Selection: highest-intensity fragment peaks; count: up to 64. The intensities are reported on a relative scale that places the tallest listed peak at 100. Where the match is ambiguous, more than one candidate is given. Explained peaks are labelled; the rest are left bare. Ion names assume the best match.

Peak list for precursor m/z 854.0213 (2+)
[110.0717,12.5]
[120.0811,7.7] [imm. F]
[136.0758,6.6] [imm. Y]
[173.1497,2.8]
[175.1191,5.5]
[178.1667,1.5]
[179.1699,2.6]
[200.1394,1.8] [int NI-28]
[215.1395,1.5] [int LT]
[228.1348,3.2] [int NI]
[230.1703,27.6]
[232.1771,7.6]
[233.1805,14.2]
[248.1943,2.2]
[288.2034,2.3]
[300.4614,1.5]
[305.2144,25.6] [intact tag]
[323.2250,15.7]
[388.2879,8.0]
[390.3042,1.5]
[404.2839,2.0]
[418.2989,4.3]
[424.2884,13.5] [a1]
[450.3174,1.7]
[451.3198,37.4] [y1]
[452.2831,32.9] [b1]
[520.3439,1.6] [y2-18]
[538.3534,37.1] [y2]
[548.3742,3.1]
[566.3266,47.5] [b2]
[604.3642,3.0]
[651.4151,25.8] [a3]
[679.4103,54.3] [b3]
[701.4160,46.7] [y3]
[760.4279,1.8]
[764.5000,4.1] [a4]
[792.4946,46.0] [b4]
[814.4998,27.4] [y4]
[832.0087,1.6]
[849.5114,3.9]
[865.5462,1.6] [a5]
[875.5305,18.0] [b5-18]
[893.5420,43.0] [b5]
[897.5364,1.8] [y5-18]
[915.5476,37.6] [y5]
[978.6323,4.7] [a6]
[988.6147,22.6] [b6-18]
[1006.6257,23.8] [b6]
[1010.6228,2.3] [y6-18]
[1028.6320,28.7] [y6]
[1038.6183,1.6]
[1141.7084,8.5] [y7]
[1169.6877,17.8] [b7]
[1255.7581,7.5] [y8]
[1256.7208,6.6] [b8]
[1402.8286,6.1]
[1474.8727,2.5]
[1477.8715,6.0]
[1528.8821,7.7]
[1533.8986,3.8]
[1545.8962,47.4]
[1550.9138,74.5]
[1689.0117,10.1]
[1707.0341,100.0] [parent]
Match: [+304.2071]-FNILTLYSK[+304.2071]
Probability: 0.99
Modified residues: a TMTpro tag on the N-terminus and a TMTpro tag on K9
Theoretical neutral mass: 1706.0264 Da
Share of listed intensity explained: 72%
Bond coverage: 8 of 8
Source protein: F-box only protein 4 isoform X3 (FBXO4, A0A9F5IVG3)
Location: 230-238
Organism: Python bivittatus
Residues whose order the peaks leave open: none

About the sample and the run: Organism: Python bivittatus. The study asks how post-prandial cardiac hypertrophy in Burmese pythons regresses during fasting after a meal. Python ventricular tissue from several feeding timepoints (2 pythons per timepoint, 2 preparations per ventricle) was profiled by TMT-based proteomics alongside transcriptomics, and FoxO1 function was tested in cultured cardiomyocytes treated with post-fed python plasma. Conditions of this sample: material: heart ventricle tissue; mixed: pooled feeding timepoints (TMT multiplex). Cleavage enzyme: trypsin. Mass spectrometer used: Q Exactive HF-X. Where isotope peaks gave a fragment's charge, it was converted to its singly charged m/z.